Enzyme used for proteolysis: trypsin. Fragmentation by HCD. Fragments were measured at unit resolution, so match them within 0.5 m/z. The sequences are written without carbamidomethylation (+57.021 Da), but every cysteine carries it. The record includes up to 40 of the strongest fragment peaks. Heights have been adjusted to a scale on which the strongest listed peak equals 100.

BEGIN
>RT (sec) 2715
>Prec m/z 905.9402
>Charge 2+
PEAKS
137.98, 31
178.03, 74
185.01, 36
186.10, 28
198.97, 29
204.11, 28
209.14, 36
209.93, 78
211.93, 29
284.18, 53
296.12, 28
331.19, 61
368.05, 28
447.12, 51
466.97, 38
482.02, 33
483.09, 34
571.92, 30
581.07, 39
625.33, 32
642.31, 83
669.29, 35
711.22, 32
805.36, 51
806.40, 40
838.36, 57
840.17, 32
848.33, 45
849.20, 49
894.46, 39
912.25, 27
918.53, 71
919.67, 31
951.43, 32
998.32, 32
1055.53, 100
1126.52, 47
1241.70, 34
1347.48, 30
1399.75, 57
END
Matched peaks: 331.19 is y3 +VGR; 642.31 is y6 +PVD; 805.36 is y7 +Y; 918.53 is y8 +I; 1055.53 is y9 +H; 1126.52 is y10 +A; 1241.70 is y11 +D; 1399.75 is y13 +AS; 848.33 is y16 2+ +PAQ; 284.18 is b3 +DPA; 483.09 is b5 +QA; 447.12 is b9 2+; 185.01 is a2; 919.67 is y8 M+1
Interpretation: DPAQASDAHIYPVDVGR
Conf.: very strong
Mods: none
Calculated monoisotopic mass: 1809.8646 Da
Precursor error: +0.7 ppm
Bond coverage: 11 of 16
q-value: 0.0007
Observed mass: 1809.866 Da
Specificity: one end was not made by the enzyme
Residues whose order the peaks leave open: P2-A3, P12-D14, V15-R17